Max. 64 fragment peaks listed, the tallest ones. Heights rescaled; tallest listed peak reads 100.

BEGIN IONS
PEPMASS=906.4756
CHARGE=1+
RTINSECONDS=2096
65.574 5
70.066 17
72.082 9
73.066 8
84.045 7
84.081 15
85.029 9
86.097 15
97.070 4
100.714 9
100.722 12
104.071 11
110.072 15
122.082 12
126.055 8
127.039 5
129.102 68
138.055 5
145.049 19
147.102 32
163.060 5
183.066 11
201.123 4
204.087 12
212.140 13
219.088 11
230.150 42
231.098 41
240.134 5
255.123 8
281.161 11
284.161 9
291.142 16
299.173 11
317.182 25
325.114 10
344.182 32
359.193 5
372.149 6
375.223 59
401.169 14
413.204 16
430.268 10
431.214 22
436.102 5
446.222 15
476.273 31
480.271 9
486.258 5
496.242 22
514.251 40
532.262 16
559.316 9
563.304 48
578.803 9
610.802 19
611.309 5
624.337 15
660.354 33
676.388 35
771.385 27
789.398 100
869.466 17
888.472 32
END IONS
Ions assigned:
375.223  y3
476.273  y4
563.304  y5
676.388  y6
231.098  b2
344.182  b3
431.214  b4
532.262  b5
660.354  b6
789.398  b7
413.204  b4-H2O
514.251  b5-H2O
771.385  b7-H2O
888.472  p-H2O
201.123  internal IS
212.140  internal TK-H2O
230.150  internal TK
299.173  internal STK-H2O
317.182  internal STK
359.193  internal TKE
430.268  internal ISTK
446.222  internal STKE
72.082  imm(V)
84.045  imm(E-H2O)
84.081  imm(K-NH3)
86.097  imm(L/I)
Possible peptides:
- TEISTKEV (99%)
Mods: none
Calculated monoisotopic mass: 905.4706 Da
Mass error: -2.5 ppm
Bond coverage: 6 of 7
Precursor neutral mass: 905.468 Da
Order not shown by the fragments: T1-E2

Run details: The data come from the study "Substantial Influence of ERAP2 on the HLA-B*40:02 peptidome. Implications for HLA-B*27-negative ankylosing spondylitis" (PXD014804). Species: Homo sapiens. These are peptides measured without any protease digest. The instrument in this experiment was Q Exactive; ions were fragmented by HCD.